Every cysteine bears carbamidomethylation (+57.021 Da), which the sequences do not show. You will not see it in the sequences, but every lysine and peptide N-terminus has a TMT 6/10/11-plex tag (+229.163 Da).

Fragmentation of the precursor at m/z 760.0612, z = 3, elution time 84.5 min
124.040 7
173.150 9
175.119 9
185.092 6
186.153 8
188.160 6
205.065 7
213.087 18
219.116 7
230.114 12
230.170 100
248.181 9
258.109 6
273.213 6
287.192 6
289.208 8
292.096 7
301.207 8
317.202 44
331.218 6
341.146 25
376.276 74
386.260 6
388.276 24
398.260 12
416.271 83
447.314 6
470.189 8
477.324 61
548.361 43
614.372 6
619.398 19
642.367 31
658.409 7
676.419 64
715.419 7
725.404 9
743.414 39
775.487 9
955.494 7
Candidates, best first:
1. SVPETPDQESGM[Oxidation]VGAATK (very high, 99%)
Molecular formula: C90[13C]8H162N22[15N]2O35S; Monoisotopic mass: 2277.1564 Da; Error: +2.3 ppm; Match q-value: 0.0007; Observed mass: 2277.162 Da; Order not fixed by the main ion series: P3-E4, P6-D7, Q8-M12
Peak labels:
  376.276 y_1
  477.324 y_2
  548.361 y_3
  619.398 y_4
  676.419 y_5
  775.487 y_6
  317.202 b_1
  416.271 b_2
  642.367 b_4
  743.414 b_5
  955.494 b_7
  658.409 y_5-H2O
  398.260 b_2-H2O
  725.404 b_5-H2O
  289.208 a_1
  388.276 a_2
  614.372 a_4
  715.419 a_5
  185.092 int PD-CO
  205.065 int GM[Oxidation]
  213.087 int PD
  230.114 int QE-CO
  258.109 int QE
  292.096 int SGM[Oxidation]
  341.146 int PDQ
  470.189 int PDQE
  230.170 cleaved tag

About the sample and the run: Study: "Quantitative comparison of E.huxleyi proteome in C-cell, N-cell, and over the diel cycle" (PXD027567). organism=Emiliania huxleyi. Digested with trypsin. How were the spectra acquired? On Q Exactive HF, using HCD.